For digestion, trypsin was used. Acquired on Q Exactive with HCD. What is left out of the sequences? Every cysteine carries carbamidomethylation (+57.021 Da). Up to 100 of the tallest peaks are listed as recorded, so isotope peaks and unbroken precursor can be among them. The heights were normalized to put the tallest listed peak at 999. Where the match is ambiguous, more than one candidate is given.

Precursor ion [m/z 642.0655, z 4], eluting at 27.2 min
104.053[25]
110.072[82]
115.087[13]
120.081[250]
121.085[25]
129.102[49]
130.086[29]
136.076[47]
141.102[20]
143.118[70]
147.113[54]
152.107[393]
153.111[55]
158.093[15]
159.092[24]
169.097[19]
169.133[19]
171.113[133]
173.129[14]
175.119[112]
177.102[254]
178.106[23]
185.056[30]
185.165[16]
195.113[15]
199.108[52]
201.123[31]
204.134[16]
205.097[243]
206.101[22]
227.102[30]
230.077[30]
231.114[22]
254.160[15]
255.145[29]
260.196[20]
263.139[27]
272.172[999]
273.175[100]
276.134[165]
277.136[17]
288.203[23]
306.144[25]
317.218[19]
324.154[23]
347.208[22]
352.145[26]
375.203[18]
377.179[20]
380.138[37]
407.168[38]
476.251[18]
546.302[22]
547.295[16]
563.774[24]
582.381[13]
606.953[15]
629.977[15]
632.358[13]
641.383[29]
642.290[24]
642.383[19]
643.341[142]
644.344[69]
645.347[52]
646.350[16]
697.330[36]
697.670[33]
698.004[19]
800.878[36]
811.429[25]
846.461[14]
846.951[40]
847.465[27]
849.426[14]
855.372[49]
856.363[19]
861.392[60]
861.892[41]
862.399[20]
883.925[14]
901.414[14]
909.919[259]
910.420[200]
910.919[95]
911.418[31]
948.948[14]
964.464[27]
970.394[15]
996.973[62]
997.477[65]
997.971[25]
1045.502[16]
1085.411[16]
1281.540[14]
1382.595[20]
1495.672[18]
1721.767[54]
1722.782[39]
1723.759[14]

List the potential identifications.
{"GFAVTPPELTK[Crotonyl]DDERYPGHDPR": "firm, 99%"}

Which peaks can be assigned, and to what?
272.172 = y2, 177.102 = a2, 120.081 = imm. F, 205.097 = b2, 276.134 = b3, 171.113 = internal AV, 175.119 = y1, 273.175 = y2 iso1, 110.072 = imm. H, 143.118 = internal AV-CO, 997.477 = y16²⁺ iso1, 996.973 = y16²⁺, 199.108 = internal TP, 136.076 = imm. Y, 407.168 = internal PGHD, 697.330 = y17³⁺, 697.670 = y17³⁺ iso1, 201.123 = internal VT, 227.102 = internal PE, 255.145 = y2-NH3, 997.971 = y16²⁺ iso2, 306.144 = internal PPE-H2O, 121.085 = imm. F iso1, 563.774 = y9²⁺, 324.154 = internal PPE, 178.106 = a2 iso1, 206.101 = b2 iso1, 347.208 = a4, 698.004 = y17³⁺ iso2, 476.251 = b5, 375.203 = b4, 277.136 = b3 iso1, 1045.502 = y17²⁺, 195.113 = internal PP, 254.160 = y2-H2O, 629.977 = b16³⁺, 158.093 = y1-NH3, 883.925 = y14²⁺, 173.129 = internal VT-CO

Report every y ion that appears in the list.
y1, y2, y9, y14, y16 and y17.